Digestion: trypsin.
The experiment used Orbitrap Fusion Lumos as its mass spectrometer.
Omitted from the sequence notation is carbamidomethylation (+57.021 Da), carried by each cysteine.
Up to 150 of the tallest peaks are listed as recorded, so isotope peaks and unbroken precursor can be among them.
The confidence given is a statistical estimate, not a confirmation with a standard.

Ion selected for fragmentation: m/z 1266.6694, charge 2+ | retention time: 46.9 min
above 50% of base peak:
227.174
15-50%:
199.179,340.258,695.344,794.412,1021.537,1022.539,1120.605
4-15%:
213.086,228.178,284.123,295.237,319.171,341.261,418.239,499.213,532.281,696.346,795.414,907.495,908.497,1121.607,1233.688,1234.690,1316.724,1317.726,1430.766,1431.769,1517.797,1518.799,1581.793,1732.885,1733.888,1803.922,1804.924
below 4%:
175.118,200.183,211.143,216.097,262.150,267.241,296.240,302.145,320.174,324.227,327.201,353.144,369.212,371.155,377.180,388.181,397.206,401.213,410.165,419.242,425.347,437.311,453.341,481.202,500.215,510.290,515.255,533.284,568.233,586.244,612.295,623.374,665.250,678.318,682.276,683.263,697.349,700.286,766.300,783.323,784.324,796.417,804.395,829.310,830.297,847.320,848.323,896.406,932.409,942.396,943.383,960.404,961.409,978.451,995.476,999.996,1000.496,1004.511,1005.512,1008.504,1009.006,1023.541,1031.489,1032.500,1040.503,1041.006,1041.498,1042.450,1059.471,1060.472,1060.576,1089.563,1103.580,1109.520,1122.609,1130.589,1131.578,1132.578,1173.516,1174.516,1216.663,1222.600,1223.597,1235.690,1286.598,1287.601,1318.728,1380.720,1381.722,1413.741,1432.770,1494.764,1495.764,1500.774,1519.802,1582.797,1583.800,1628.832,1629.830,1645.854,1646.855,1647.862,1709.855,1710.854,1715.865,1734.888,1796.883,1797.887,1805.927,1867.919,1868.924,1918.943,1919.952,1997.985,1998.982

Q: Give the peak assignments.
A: 175.118 y1 +R; 262.150 y2 +S; 319.171 y3 +G; 418.239 y4 +V; 532.281 y5 +N; 695.344 y6 +Y; 794.412 y7 +V; 907.495 y8 +I; 1021.537 y9 +N; 1120.605 y10 +V; 1233.688 y11 +I; 1380.720 y12 +M(ox); 1494.764 y13 +N; 1581.793 y14 +S; 1709.855 y15 +Q; 1796.883 y16 +S; 1867.919 y17 +A; 1040.503 y19 2+ +PD; 227.174 b2 +IL; 340.258 b3 +L; 453.341 b4 +I; 302.145 y3-NH3; 401.213 y4-NH3; 515.255 y5-NH3; 678.318 y6-NH3; 1004.511 y9-NH3; 1103.580 y10-NH3; 1216.663 y11-NH3; 1316.724 y12-CH4SO; 1430.766 y13-CH4SO; 1517.797 y14-CH4SO; 1645.854 y15-CH4SO; 1732.885 y16-CH4SO; 1803.922 y17-CH4SO; 1918.943 y18-CH4SO; 1008.504 y19-CH4SO 2+; 199.179 a2; 425.347 a4; 211.143 internal-IP; 213.086 internal-PD; 216.097 internal-SQ; 284.123 internal-PDA; 324.227 internal-LIP; 327.201 internal-IVN; 371.155 internal-PDAS; 377.180 internal-VYN; 397.206 internal-IPDA; 437.311 internal-LLIP; 499.213 internal-PDASQ; 586.244 internal-PDASQS; 200.183 a2 M+1; 228.178 b2 M+1; 320.174 y3 M+1; 341.261 b3 M+1; 419.242 y4 M+1; 500.215 internal-PDASQ M+1; 533.284 y5 M+1; 696.346 y6 M+1; 697.349 y6 M+2; 795.414 y7 M+1; 796.417 y7 M+2; 908.497 y8 M+1; 1005.512 y9-NH3 M+1; 1009.006 y19-CH4SO 2+ M+1; 1022.539 y9 M+1; 1023.541 y9 M+2; 1041.006 y19 2+ M+1; 1121.607 y10 M+1; 1122.609 y10 M+2; 1234.690 y11 M+1; 1235.690 y11 M+2; 1317.726 y12-CH4SO M+1; 1318.728 y12-CH4SO M+2; 1381.722 y12 M+1; 1431.769 y13-CH4SO M+1; 1432.770 y13-CH4SO M+2; 1495.764 y13 M+1; 1518.799 y14-CH4SO M+1; 1519.802 y14-CH4SO M+2; 1582.797 y14 M+1; 1583.800 y14 M+2; 1646.855 y15-CH4SO M+1; 1647.862 y15-CH4SO M+2; 1710.854 y15 M+1; 1733.888 y16-CH4SO M+1; 1734.888 y16-CH4SO M+2; 1797.887 y16 M+1; 1804.924 y17-CH4SO M+1; 1805.927 y17-CH4SO M+2; 1868.924 y17 M+1; 1919.952 y18-CH4SO M+1

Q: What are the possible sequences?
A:
- ILLIPDASQSNM(ox)IVNIVYNVGSR | confident

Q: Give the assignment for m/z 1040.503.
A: The signal at m/z 1040.503 corresponds to y19 2+, namely the last 19 residues (PDASQSNMIVNIVYNVGSR), charge 2+.

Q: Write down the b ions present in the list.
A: b2, b3 and b4.